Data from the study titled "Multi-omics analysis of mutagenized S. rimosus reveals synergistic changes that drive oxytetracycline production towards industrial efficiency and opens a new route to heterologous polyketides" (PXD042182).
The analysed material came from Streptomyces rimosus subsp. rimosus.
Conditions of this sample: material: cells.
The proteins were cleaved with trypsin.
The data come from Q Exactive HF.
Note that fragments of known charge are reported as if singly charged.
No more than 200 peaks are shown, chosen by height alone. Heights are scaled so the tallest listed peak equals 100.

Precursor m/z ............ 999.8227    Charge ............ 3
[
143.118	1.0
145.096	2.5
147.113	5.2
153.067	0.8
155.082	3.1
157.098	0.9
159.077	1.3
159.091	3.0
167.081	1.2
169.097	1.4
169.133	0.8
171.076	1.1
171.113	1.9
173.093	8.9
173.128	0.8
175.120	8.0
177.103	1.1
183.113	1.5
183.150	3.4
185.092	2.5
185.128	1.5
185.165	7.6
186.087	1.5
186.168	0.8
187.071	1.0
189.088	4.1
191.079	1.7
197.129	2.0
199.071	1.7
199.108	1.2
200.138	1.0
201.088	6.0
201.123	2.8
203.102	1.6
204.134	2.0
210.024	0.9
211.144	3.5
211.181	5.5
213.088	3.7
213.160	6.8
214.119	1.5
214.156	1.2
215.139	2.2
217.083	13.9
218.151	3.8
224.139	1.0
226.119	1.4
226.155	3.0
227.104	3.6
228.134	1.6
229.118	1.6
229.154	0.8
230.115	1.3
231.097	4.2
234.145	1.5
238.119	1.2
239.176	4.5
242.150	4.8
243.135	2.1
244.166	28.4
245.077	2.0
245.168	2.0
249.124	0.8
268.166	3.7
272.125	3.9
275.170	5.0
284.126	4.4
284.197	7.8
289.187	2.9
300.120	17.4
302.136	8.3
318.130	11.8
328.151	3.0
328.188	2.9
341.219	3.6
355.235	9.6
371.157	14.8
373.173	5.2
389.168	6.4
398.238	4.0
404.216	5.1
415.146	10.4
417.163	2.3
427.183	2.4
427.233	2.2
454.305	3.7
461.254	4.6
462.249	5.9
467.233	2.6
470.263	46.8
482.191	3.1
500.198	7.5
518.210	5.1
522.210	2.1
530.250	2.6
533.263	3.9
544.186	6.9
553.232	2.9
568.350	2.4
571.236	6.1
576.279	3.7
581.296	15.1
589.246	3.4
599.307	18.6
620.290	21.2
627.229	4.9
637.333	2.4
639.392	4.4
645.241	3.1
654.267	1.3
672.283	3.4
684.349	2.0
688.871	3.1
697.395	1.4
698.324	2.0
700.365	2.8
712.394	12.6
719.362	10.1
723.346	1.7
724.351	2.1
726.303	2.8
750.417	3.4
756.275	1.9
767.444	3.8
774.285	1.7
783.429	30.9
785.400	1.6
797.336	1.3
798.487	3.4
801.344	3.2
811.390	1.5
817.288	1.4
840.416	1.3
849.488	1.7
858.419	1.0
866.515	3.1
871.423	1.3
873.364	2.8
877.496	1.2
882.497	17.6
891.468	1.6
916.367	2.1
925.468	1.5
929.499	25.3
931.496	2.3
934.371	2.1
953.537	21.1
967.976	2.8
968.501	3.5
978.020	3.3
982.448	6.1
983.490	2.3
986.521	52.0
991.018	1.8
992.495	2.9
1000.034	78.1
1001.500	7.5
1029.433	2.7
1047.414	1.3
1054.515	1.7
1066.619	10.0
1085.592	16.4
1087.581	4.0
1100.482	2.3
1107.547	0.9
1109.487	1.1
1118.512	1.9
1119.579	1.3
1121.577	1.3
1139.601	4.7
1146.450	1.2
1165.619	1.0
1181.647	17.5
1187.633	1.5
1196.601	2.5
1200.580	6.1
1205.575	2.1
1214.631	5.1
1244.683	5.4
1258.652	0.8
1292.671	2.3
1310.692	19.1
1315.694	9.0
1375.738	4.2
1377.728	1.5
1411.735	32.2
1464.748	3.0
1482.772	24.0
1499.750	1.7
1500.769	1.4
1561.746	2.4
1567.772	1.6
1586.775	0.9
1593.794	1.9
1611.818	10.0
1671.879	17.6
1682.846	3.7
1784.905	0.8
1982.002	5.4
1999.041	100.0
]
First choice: IVAAVNAQVTGDPSDDETEVGPLVSEDAAK
Conf.: very strong
Runners-up: none
Modifications: none | Molecular formula: C126H205N33O51 | Calculated monoisotopic mass: 2996.4462 Da | From protein: NADP-dependent glyceraldehyde-3-phosphate dehydrogenase (gapN, A0ABY3YYS0) | Position in protein: 307-336 | Organism: Streptomyces rimosus | Stretches of unproven order: I1-V2, T10-D12, P13-E17, P22-L23
Ions assigned: [(986.521, "y10"), (929.499, "y9"), (620.290, "y6"), (599.307, "y12-17^2"), (300.120, "DPS internal"), (1085.592, "y11"), (371.157, "TGDP internal"), (415.146, "DPSD internal"), (719.362, "y7"), (355.235, "b4"), (1315.694, "y13"), (302.136, "y6-17^2"), (284.197, "b3"), (185.165, "a2"), (213.160, "b2"), (147.113, "y1"), (373.173, "VTGD internal"), (1214.631, "y12"), (404.216, "y4"), (242.150, "VAA internal"), (1139.601, "b12"), (639.392, "b7"), (533.263, "y5"), (218.151, "y2"), (767.444, "b8"), (268.166, "GPL internal"), (454.305, "b5"), (341.219, "VAAV internal"), (968.501, "y10-18"), (750.417, "b8-17"), (866.515, "b9"), (645.241, "PSDDET internal"), (289.187, "y3"), (201.123, "y2-17"), (145.096, "y3^2"), (568.350, "b6"), (849.488, "b9-17"), (200.138, "y2-18"), (186.168, "a2 M+1")]